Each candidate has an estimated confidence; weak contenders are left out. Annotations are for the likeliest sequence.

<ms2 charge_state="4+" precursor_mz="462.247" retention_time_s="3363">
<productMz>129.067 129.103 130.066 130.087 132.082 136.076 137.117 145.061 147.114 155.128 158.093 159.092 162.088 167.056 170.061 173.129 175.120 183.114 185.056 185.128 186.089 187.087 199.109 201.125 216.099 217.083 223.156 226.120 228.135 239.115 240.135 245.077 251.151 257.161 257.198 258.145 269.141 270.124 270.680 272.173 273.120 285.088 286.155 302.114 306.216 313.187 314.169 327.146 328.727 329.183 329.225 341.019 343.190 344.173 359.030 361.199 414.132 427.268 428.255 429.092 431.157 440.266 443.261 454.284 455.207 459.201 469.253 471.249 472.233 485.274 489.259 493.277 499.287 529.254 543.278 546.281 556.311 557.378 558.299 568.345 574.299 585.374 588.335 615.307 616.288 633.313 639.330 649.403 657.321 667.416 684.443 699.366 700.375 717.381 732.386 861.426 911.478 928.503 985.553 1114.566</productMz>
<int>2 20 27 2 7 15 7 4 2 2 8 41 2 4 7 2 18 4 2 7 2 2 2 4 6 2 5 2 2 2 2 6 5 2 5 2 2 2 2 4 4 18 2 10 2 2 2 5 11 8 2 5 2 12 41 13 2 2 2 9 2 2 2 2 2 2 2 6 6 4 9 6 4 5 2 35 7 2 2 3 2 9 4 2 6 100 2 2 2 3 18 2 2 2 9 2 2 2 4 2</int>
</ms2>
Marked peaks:
mz,ion
175.120,y1+ +R
361.199,y2+ +W
489.259,y3+ +Q
546.281,y4+ +G
633.313,y5+ +S
732.386,y6+ +V
861.426,y7+ +E
257.198,b2+ +KK
129.103,b2++
585.374,b5+ +TNL
684.443,b6+ +V
985.553,b8+ +WD
493.277,b8++
158.093,y1-NH3+
343.190,y2-H2O+
344.173,y2-NH3+
471.249,y3-H2O+
472.233,y3-NH3+
529.254,y4-NH3+
615.307,y5-H2O+
616.288,y5-NH3+
454.284,b4-H2O+
228.135,b4-NH3++
568.345,b5-NH3+
667.416,b6-NH3+
557.378,a5+
145.061,SG internal
186.089,GQ internal
216.099,TN internal
217.083,DE-CO internal
245.077,DE internal
273.120,SGQ internal
286.155,VW internal
302.114,WD internal
329.183,TNL internal
428.255,TNLV internal
431.157,WDE internal
459.201,SGQW internal
159.092,imm. W
First choice: KKTNLVWDEVSGQWR
Confidence: confident
PTMs: none | Chemical formula: C83H128N24O24 | Matched intensity: 58% | Source protein: Ribosome biogenesis regulatory protein homolog (RRS1, Q15050) | Protein's organism: Homo sapiens | Neutral mass: 1844.959 Da

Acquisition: The sample is from Homo sapiens. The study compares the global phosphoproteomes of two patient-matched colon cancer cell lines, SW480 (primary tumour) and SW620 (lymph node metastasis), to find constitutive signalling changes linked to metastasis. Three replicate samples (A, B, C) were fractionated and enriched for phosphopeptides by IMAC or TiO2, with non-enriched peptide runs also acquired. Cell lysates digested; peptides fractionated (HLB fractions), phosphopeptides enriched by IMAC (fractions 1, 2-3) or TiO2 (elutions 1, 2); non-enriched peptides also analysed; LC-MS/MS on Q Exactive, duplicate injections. Experimental condition: material: cultured colon cancer cells; method: Q Exactive LC-MS/MS. Digested with trypsin. Fragment ions were generated by HCD.